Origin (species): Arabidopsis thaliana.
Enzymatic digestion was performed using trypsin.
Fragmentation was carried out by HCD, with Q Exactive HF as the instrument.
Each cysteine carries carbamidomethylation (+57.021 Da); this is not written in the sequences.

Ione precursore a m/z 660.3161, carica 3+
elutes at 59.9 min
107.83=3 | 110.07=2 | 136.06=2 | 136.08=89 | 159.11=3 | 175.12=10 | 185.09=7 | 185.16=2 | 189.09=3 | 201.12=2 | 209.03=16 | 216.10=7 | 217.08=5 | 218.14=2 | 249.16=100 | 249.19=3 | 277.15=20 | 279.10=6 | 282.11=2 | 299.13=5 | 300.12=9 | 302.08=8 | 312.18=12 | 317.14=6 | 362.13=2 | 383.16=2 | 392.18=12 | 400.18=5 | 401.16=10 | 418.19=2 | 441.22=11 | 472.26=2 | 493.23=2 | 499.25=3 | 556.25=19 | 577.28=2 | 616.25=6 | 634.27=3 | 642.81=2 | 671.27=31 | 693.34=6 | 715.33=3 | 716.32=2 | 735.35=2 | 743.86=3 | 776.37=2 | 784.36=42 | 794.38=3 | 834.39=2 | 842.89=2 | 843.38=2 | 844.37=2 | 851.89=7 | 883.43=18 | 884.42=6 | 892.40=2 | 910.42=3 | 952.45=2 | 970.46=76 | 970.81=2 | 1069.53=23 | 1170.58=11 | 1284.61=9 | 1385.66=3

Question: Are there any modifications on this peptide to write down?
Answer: None.

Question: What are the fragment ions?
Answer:
175.12 → y1
312.18 → y2
441.22 → y3
556.25 → y4
671.27 → y5
784.36 → y6
883.43 → y7
970.46 → y8
1069.53 → y9
1170.58 → y10
1284.61 → y11
642.81 → y11++
1385.66 → y12
693.34 → y12++
743.86 → y13++
794.38 → y14++
851.89 → y15++
277.15 → b2
392.18 → b3
493.23 → b4
910.42 → b8
952.45 → y8-H2O
577.28 → y10-NH3++
735.35 → y13-NH3++
842.89 → y15-H2O++
843.38 → y15-NH3++
892.40 → b8-H2O
249.16 → a2
189.09 → DT-CO internal
201.12 → TV internal
216.10 → TN internal
217.08 → DT internal
279.10 → YD internal
299.13 → TTN-H2O internal
317.14 → TTN internal
418.19 → TTTN internal
110.07 → immonium H
136.08 → immonium Y

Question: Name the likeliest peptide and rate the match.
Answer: LYDTTTNTVSVIDDEHR [0.99]

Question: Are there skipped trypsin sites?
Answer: No.

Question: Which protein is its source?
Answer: P-loop NTPase domain-containing protein LPA1 homolog 2 (At3g45090, Q93ZS1), residues 407 to 423 (other genes whose proteins hold it: 2).